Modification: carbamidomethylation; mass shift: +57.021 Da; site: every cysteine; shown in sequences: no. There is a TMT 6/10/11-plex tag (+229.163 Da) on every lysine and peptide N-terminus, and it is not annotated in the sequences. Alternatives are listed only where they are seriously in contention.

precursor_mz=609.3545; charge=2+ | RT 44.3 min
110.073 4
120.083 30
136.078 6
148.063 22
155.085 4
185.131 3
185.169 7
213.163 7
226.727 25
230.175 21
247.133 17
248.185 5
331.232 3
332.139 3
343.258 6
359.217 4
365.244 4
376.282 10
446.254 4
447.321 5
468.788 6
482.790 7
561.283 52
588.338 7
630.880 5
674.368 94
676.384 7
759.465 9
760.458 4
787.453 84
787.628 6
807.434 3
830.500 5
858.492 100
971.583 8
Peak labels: y1 +E (148.063); y2 +V (247.133); b1 +E (359.217); b2 +S (446.254); b3 +D (561.283); b4 +L (674.368); b5 +L (787.453); b6 +A (858.492); b7 +L (971.583); a5 (759.465); a6 (830.500); int LA (185.131); int LV-CO (185.169); int LV (213.163); cleaved tag (230.175); a5 iso1 (760.458)
Putative peptide: ESDLLALVE (confidence 0.99)
Modifications: only the fixed ones; Elemental formula: C51[13C]4H93N10[15N]O19; Intensity explained: 75%; Backbone bonds with an ion: 8 of 8; Neutral mass: 1216.694 Da

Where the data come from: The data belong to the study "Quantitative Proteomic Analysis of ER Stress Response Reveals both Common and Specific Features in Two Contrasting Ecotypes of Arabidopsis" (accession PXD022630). Source organism: Arabidopsis thaliana. enzyme=trypsin. Fragmentation by HCD; spectra measured on Q Exactive.